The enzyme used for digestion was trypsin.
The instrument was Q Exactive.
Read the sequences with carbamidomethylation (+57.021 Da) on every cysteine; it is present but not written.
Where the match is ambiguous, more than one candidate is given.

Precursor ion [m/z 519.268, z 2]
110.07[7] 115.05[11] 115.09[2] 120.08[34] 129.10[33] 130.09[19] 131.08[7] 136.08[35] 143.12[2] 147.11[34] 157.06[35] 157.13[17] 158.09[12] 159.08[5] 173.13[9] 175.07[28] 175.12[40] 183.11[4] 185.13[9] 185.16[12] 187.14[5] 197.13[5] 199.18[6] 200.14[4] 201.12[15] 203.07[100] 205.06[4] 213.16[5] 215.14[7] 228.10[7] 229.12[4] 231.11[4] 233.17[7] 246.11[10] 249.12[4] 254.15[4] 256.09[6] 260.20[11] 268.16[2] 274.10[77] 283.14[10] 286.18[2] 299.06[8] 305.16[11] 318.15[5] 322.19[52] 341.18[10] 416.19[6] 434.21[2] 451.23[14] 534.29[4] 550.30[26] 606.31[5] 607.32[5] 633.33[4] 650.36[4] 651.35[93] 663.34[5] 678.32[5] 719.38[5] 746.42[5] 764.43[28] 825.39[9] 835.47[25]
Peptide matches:
- SDALTVQ(+0.98)FR (99%)
Elemental formula: C45H72N12O16
Calculated monoisotopic mass: 1036.5189 Da
Neutral mass: 1036.521 Da
Residues whose order the peaks leave open: S1-D2
What each peak is:
120.08  imm. F
157.13  internal AL-CO
158.09  y1-NH3
173.13  internal TV-CO
175.07  a2
175.12  y1
183.11  internal TV-H2O
185.13  internal AL
187.14  internal LT-CO
197.13  internal LT-H2O
201.12  internal TV
203.07  b2
215.14  internal LT
229.12  internal VQ(+0.98)
246.11  a3
256.09  b3-H2O
268.16  internal ALT-H2O
274.10  b3
286.18  internal ALT
305.16  y2-NH3
322.19  y2
451.23  y3
550.30  y4
633.33  y5-H2O
651.35  y5
746.42  y6-H2O
764.43  y6
835.47  y7